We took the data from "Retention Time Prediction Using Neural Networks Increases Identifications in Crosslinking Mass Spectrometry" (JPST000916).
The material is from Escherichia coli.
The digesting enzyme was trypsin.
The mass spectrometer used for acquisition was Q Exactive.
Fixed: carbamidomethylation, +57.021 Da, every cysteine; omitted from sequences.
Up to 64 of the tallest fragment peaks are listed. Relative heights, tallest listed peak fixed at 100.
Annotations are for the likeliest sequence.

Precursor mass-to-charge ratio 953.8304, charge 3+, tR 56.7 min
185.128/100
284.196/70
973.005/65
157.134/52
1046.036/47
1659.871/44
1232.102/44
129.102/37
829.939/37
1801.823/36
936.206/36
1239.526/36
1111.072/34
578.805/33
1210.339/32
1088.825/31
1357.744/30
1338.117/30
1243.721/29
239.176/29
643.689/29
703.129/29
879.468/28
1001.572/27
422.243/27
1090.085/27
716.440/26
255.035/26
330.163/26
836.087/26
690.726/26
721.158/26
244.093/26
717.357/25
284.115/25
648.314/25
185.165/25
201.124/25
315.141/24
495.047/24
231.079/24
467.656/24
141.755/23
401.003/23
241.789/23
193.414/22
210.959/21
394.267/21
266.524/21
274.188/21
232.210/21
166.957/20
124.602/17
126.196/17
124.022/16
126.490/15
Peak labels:
129.102 y1-H2O
157.134 a2
185.128 b2
284.196 b3
716.440 y6
829.939 y15++
879.468 y16++
1001.572 y9
1046.036 y19++
1232.102 y22++
1357.744 y12
Putative peptide: IAVIENEFGEVSVDDQLIGDRATQIK
Est. probability: 90%
Alternatives: none
Mods: none; Explained intensity: 29%; Bonds covered: 9 of 25; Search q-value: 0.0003; Taxon: Escherichia coli; Order not shown by the fragments: I1-A2, E5-E7, F8-E10, S12-D14, D15-L17, I18-D20, R21-K26